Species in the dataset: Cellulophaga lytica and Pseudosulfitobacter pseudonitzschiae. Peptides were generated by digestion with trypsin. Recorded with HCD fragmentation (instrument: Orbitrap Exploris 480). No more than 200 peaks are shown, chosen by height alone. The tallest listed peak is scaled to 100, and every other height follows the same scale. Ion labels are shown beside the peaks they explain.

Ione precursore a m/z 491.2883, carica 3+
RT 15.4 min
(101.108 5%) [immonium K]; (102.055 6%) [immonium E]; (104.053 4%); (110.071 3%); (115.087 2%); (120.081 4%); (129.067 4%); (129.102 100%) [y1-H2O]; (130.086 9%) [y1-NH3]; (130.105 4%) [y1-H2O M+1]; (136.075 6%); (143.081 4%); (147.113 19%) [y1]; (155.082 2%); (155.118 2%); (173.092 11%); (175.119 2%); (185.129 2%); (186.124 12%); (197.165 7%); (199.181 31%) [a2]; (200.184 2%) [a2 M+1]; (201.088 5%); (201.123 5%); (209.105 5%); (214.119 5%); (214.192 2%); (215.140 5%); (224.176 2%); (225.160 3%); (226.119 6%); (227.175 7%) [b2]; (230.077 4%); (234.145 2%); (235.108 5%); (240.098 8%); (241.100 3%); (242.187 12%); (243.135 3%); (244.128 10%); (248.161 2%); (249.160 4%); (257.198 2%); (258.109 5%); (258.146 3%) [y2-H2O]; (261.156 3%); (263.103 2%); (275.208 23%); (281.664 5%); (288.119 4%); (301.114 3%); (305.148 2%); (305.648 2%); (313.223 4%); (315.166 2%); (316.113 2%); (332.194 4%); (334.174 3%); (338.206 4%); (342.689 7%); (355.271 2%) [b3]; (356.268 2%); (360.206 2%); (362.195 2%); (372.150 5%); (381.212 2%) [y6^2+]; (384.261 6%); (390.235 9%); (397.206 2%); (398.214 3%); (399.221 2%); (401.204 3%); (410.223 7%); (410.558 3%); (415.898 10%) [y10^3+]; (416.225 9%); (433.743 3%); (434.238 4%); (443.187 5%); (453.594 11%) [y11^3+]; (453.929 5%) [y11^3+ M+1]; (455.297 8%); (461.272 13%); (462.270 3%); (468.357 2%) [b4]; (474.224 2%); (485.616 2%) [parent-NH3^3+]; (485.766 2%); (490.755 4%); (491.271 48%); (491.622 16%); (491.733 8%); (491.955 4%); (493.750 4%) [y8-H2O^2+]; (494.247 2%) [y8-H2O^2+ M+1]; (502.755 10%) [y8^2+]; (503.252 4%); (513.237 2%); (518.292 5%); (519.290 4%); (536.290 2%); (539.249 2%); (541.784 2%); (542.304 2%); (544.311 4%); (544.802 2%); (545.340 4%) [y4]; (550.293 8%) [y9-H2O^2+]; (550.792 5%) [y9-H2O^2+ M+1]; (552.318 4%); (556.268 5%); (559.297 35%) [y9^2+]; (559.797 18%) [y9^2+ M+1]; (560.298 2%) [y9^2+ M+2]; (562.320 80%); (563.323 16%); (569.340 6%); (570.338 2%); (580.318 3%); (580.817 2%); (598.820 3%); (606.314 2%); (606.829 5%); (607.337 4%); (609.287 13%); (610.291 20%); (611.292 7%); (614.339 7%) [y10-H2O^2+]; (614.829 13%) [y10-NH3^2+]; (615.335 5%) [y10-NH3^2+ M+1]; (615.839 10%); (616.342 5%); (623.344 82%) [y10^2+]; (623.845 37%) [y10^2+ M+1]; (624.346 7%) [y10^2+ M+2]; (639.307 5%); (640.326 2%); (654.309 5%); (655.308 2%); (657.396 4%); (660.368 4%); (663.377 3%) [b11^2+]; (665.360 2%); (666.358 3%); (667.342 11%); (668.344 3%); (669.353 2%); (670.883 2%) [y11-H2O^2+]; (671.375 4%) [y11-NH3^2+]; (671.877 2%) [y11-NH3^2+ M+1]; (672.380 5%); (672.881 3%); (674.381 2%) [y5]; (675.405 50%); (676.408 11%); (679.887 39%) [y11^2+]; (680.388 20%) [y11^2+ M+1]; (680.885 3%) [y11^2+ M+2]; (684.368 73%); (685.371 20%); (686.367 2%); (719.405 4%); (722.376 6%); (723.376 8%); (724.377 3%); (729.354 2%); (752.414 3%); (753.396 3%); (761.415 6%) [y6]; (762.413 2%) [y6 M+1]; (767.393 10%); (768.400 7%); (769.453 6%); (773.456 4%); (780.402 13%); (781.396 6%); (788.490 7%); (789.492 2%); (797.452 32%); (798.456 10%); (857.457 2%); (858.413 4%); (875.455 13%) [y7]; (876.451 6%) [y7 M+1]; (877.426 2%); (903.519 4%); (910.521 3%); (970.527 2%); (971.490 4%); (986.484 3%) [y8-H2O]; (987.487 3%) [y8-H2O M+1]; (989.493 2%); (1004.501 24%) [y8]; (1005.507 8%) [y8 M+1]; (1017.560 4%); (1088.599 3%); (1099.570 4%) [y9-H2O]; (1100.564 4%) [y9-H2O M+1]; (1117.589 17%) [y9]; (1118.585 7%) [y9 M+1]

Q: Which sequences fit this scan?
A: ILKIENSERIEK [99%]